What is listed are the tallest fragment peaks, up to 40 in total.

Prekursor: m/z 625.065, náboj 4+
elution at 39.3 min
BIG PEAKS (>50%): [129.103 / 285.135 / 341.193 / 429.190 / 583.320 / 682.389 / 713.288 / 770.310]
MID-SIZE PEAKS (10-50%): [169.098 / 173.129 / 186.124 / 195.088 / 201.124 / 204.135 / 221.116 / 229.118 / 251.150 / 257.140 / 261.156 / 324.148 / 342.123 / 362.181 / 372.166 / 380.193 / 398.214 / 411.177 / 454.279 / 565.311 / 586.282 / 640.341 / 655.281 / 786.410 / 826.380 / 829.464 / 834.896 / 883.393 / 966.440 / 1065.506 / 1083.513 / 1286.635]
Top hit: (+57.02)-HFSPEDLTVKVQDDFVEIHGK [medium]
Annotated peaks: y2+ at 204.135, y3+ at 341.193, y4+ at 454.279, y5+ at 583.320, y6+ at 682.389, y7+ at 829.464, y11+ at 1286.635, b1+ at 195.088, b3+ at 429.190, b5+ at 655.281, b6+ at 770.310, b7+ at 883.393, b9+ at 1083.513, b14++ at 834.896, y1-H2O+ at 129.103, y2-H2O+ at 186.124, y5-H2O+ at 565.311, b2-H2O+ at 324.148, b3-H2O+ at 411.177, b8-H2O+ at 966.440, b9-H2O+ at 1065.506, b14-NH3++ at 826.380, int(TV-CO) at 173.129, int(TV) at 201.124, int(DL) at 229.118, int(IH) at 251.150, int(EIH-H2O) at 362.181, int(EIH) at 380.193

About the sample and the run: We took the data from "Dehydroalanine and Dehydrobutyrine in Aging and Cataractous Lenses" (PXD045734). Sample from Homo sapiens. Recorded for this sample: material: lens fiber cells; extract: urea-insoluble fraction. The sample was digested using trypsin. Spectra were recorded on Q Exactive using HCD fragmentation.